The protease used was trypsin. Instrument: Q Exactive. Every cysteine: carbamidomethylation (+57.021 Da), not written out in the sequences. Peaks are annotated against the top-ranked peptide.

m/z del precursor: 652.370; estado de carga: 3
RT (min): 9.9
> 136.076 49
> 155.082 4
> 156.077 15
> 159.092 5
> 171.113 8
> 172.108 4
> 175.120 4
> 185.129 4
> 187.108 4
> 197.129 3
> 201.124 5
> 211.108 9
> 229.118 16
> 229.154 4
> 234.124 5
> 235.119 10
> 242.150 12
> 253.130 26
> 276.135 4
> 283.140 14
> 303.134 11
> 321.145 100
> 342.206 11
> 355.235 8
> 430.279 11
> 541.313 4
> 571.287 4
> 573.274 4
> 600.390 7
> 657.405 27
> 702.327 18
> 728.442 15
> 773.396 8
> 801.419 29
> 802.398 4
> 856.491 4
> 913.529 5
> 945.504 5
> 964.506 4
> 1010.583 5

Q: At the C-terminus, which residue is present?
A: Arginine, symbol R.

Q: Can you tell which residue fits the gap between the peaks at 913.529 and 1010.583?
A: Subtraction gives 97.054, which matches the residue mass of proline (P) (97.053).

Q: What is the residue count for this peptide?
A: Number of residues: 20.

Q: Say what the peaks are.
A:
immonium Y 136.076
y(7) 657.405
y(8) 728.442
int. PGQ 283.140
b(3) 242.150
y(4) 430.279
b(2) 171.113
b(4) 355.235
y(6) 600.390
y(11) 1010.583
y(10) 913.529
immonium W 159.092
y(1) 175.120

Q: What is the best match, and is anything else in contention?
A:
  IGAILWAGYPGQAGGLAIAR: very strong

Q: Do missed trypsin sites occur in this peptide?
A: None present.

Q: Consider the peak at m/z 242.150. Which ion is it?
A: You are looking at b(3) at m/z 242.150, which corresponds to the first 3 residues (IGA), charge 1+.